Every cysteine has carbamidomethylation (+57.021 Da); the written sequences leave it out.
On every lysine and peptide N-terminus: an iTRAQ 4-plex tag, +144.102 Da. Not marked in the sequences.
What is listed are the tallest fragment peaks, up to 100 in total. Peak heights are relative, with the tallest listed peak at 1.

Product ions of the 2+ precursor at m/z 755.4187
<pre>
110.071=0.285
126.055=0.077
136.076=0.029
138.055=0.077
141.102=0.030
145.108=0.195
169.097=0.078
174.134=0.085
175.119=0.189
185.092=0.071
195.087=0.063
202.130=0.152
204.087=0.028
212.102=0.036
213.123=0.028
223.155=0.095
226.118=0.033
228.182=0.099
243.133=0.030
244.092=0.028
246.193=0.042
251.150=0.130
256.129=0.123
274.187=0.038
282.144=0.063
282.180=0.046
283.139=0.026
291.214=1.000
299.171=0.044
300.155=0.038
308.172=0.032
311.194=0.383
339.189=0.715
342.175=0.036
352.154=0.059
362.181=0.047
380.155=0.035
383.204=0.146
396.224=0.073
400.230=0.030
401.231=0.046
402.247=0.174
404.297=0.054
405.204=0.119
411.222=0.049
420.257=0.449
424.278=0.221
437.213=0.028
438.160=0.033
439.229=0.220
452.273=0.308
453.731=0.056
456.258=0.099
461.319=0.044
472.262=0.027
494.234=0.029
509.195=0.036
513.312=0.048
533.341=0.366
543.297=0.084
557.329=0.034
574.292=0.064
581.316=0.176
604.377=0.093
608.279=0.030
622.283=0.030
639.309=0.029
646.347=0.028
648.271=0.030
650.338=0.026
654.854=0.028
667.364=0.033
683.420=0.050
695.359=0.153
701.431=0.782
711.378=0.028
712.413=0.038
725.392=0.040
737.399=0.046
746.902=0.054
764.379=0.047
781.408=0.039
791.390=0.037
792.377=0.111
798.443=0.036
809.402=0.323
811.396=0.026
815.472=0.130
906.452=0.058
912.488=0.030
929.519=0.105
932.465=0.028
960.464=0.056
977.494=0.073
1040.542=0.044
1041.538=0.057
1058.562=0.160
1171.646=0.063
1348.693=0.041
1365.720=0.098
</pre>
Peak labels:
y1: 291.214
y5: 701.431
b2: 339.189
y2: 420.257
a2: 311.194
y3: 533.341
b6: 809.402
b3: 452.273
imm. H: 110.071
a3: 424.278
whole tag: 145.108
b4: 581.316
y2-H2O: 402.247
y8: 1058.562
b5: 695.359
b1: 202.130
HL internal: 251.150
y6: 815.472
b6++: 405.204
b6-NH3: 792.377
y7: 929.519
y7-H2O++: 456.258
HL-CO internal: 223.155
y4: 604.377
a1: 174.134
PA internal: 169.097
NPAL internal: 396.224
b8: 977.494
y9: 1171.646
b7: 906.452
y8-NH3: 1041.538
b7++: 453.731
b8-NH3: 960.464
precursor-NH3++: 746.902
y5-H2O: 683.420
PALE internal: 411.222
PAL internal: 282.180
y8-H2O: 1040.542
a6: 781.408
y1-NH3: 274.187
b6-H2O: 791.390
NP internal: 212.102
y6-NH3: 798.443
a5: 667.364
PA-CO internal: 141.102
LE internal: 243.133
y7-NH3: 912.488
HLEN internal: 494.234
EN internal: 244.092
y10++: 654.854
y10-NH3++: 646.347
NPA internal: 283.139
Suggested sequence: GHLENNPALEK
Estimated probability: 0.99
Molecular formula: C60[13C]6H108N18[15N]2O20
Calculated monoisotopic mass: 1508.8191 Da
Intensity explained: 75%
Bonds covered: 10 of 10
Neutral mass: 1508.823 Da

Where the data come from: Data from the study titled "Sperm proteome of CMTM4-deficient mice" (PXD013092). The sample under study is from Mus musculus. The sample: material: sperm; itraq mix: Cmtm4 knockout and wild type. The protease here was trypsin. Instrument | Q Exactive.